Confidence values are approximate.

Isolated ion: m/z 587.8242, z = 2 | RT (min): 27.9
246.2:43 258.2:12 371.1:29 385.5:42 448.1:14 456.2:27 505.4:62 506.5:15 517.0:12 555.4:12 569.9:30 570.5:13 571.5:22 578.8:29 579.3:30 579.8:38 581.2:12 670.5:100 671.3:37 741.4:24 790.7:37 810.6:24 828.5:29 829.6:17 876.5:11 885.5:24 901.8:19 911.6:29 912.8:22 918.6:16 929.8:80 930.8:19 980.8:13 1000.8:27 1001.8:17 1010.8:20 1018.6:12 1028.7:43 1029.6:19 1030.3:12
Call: RIDAVDASTVK
Conf.: very strong, 99%
Mods: none
Precursor mass error: -1.3 ppm
Explained intensity: 64%
Bonds covered: 9 of 10
Observed mass: 1173.634 Da
Order not fixed by the main ion series: I2-D3
Assignments:
246.2 43 y_2+
258.2 12 n/a
371.1 29 n/a
385.5 42 b_3+
448.1 14 n/a
456.2 27 b_4+
505.4 62 y_5+
506.5 15 y_5+ iso1
517.0 12 n/a
555.4 12 b_5+
569.9 30 n/a
570.5 13 n/a
571.5 22 n/a
578.8 29 n/a
579.3 30 parent-H2O++
579.8 38 n/a
581.2 12 n/a
670.5 100 b_6+
671.3 37 b_6+ iso1
741.4 24 b_7+
790.7 37 y_8+
810.6 24 b_8-H2O+
828.5 29 b_8+
829.6 17 b_8+ iso1
876.5 11 n/a
885.5 24 n/a
901.8 19 n/a
911.6 29 b_9-H2O+
912.8 22 n/a
918.6 16 n/a
929.8 80 b_9+
930.8 19 b_9+ iso1
980.8 13 n/a
1000.8 27 n/a
1001.8 17 n/a
1010.8 20 n/a
1018.6 12 y_10+
1028.7 43 b_10+
1029.6 19 b_10+ iso1
1030.3 12 n/a

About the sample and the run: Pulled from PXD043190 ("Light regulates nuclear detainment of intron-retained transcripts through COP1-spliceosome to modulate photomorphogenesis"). Biological source: Arabidopsis thaliana. Conditions of this sample: genotype: DCS4 overexpression (Flag tag); treatment: immunoprecipitation bait DCS4 (Flag tag). The sample was digested using trypsin. How were the spectra acquired? On Orbitrap Fusion, using HCD. Low-resolution MS/MS; allow 0.5 m/z on fragment masses.